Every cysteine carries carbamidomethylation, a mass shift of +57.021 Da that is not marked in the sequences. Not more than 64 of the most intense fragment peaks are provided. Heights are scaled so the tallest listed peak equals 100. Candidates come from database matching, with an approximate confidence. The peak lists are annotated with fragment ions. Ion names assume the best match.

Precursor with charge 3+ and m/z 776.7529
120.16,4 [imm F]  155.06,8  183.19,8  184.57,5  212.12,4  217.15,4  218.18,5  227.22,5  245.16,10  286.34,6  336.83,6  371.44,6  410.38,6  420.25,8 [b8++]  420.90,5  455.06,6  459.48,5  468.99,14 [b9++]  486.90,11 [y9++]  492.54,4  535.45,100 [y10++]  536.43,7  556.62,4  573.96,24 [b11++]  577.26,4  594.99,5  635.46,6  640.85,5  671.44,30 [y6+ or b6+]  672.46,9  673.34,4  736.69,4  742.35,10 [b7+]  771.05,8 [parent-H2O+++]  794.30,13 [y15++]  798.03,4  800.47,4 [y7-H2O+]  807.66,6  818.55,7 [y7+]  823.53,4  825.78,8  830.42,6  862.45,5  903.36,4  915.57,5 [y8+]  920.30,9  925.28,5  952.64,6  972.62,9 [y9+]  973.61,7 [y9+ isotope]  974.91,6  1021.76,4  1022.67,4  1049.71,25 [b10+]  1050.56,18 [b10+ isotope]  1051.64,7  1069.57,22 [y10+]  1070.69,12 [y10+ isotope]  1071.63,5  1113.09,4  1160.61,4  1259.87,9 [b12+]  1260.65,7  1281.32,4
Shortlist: {"ERQAADAPPLPLPGPFPVATQR": "near certain, 99%"}
Elemental formula: C105H166N30O30 | Calculated mass: 2327.2386 Da | Mass error: -0.7 ppm | Matched intensity: 58% | Cleavages seen: 9 of 21 | Organism: Methylorubrum extorquens | Precursor neutral mass: 2327.237 Da

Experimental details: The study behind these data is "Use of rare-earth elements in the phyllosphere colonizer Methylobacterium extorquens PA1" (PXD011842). Organism(s): Methylorubrum extorquens PA1. Proteins were subjected to digestion with trypsin. Spectra were recorded on Orbitrap Fusion using HCD fragmentation. Fragment tolerance: 0.5 m/z.